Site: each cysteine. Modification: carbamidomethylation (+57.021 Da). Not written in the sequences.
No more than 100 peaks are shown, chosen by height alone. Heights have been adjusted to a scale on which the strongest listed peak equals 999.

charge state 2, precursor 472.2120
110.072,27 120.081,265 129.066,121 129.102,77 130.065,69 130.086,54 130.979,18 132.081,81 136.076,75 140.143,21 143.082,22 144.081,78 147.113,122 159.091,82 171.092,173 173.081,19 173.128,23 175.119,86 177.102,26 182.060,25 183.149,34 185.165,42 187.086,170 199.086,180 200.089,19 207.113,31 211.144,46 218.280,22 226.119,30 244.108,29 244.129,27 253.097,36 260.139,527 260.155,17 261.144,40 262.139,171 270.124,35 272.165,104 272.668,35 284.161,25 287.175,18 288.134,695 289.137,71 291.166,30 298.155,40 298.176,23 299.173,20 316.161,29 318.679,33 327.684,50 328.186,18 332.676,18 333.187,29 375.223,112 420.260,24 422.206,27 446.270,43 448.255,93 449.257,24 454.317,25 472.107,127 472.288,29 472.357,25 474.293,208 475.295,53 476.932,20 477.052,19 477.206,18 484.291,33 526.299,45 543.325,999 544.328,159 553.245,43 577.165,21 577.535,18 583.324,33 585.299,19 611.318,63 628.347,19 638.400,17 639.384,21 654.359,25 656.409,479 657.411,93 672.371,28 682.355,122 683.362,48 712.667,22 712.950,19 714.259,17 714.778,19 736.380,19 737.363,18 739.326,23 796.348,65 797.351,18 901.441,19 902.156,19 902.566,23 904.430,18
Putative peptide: FGWMMGSK, 0.90
Monoisotopic mass: 942.4092 Da
Error: +0.3 ppm
Bond coverage: 6 of 7
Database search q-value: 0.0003
Protein: Uncharacterized protein (A0A0F7SI29)
Protein positions: 368-375
Species: Phaffia rhodozyma
Order not shown by the fragments: G6-S7
Fragment assignments: 120.081 = imm. F; 129.102 = y1-H2O; 130.086 = y1-NH3; 147.113 = y1; 159.091 = imm. W; 177.102 = a2; 187.086 = b2-H2O; 291.166 = y3; 422.206 = y4; 553.245 = y5; 739.326 = y6; 796.348 = y7; 797.351 = y7 iso1

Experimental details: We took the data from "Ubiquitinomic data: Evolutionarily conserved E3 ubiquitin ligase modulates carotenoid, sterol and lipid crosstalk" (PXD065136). The biological material was derived from Phaffia rhodozyma. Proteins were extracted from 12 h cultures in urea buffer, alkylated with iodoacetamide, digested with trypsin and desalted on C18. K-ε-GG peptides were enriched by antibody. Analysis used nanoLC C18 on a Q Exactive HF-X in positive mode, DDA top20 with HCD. Digested with trypsin. The peptide ions were fragmented by HCD; the mass spectrometer was Q Exactive HF-X.